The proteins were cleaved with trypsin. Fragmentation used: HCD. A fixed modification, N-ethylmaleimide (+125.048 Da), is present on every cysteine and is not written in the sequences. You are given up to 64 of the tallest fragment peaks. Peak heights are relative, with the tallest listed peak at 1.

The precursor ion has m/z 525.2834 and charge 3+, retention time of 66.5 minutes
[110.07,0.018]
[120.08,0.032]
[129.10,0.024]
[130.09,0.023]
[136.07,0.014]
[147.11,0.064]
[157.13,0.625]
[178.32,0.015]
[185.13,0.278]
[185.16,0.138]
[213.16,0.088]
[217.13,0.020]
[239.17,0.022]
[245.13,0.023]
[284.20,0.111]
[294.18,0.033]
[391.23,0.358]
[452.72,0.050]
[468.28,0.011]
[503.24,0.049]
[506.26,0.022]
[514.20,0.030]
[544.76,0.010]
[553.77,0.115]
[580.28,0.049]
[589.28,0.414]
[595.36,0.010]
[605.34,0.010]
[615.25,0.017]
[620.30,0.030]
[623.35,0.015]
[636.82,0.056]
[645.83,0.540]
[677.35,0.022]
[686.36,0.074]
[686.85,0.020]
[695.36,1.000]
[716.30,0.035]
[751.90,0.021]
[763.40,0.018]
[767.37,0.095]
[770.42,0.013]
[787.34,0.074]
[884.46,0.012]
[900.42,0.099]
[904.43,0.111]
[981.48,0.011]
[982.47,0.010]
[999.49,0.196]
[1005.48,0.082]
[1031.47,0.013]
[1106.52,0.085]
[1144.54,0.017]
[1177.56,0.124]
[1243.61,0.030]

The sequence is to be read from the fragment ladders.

Precursor m/z = 525.2834, charge = 3+, neutral mass = 1572.828 Da.

In the y series, reading runs from the C-terminus and begins at water plus a proton (19.018):
y1 147.11: +128.09 = K
y2 294.18: +147.07 = F
y3 391.23: +97.05 = P
y4 506.26: +115.03 = D
y5 620.30: +114.04 = N
y6 767.37: +147.07 = F
y7 904.43: +137.06 = H
y8 1005.48: +101.05 = T
y9 1106.52: +101.04 = T
y10 1177.56: +71.04 = A
From the last y ion to the intact peptide (MH+): 396.28 = a stretch that the mass alone does not identify

Beginning at a proton (1.007), read the b ions from the N-terminus:
b2 185.13: +184.12 = a gap, perhaps A + L/I
b3 284.20: +99.07 = V

The complement of y 1177.56 lies 113.08 from b 284.20: L/I

Partial sequence: {184.12}VLATTHFNDPFK. Mass does not tell L from I, so L stands for either.

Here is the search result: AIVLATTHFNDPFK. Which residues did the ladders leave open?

Gap 184.12 -> AI (184.121)
Calculated mass 1572.830 Da; observed 1572.828 Da.

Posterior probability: 99%
Fragment assignments:
695.36 → y12++
157.13 → a2+
645.83 → y11++
589.28 → y10++
391.23 → y3+
185.13 → b2+
185.16 → int. IV-CO
1177.56 → y10+
553.77 → y9++
904.43 → y7+
284.20 → b3+
767.37 → y6+
213.16 → int. IV
1106.52 → y9+
1005.48 → y8+
686.36 → y12-H2O++
147.11 → y1+
636.82 → y11-H2O++
452.72 → y7++
503.24 → y8++
580.28 → y10-H2O++
294.18 → y2+
120.08 → immonium F
620.30 → y5+
514.20 → int. HFND
129.10 → y1-H2O+
245.13 → int. PF
130.09 → y1-NH3+
506.26 → y4+
751.90 → y13++
686.85 → y12-NH3++
217.13 → int. PF-CO
110.07 → immonium H
544.76 → y9-H2O++